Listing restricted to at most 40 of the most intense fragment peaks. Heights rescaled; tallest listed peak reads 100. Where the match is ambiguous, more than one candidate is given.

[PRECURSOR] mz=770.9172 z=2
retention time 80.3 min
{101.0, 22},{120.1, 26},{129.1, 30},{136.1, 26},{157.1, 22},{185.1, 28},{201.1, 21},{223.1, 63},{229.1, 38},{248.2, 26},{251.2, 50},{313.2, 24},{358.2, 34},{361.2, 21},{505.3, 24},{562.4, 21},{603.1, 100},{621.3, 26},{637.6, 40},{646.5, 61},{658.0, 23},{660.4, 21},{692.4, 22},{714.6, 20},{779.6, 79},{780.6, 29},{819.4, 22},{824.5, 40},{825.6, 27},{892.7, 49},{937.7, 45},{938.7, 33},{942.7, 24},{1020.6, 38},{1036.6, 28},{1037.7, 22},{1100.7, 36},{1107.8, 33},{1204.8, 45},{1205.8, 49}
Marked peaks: 120.1 imm F; 129.1 y(1)-H2O; 201.1 a(2); 229.1 b(2); 358.2 b(3); 505.3 b(4); 562.4 y(5); 660.4 y(6)-NH3; 714.6 y(12)(2+); 824.5 y(7); 825.6 y(7) M+1; 937.7 y(8); 938.7 y(8) M+1; 1036.6 y(9); 1037.7 y(9) M+1
Candidate sequences:
#1 IDEFVIFDSLSKK (confidence 99%)
Error: +0.9 ppm | Share of listed intensity explained: 31% | Backbone bonds with an ion: 7 of 12 | Organism: Toxoplasma gondii | Measured neutral mass: 1539.820 Da | Residues whose order the peaks leave open: F7-D8, S9-K13

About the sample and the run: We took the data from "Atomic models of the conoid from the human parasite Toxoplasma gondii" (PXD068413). The specimen is from Toxoplasma gondii. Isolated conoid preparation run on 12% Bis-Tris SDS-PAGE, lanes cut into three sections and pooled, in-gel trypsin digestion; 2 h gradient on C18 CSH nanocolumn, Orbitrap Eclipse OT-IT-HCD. Protein cleavage by trypsin. The instrument was Orbitrap Eclipse. The fragment scans are low resolution (about ±0.5 m/z).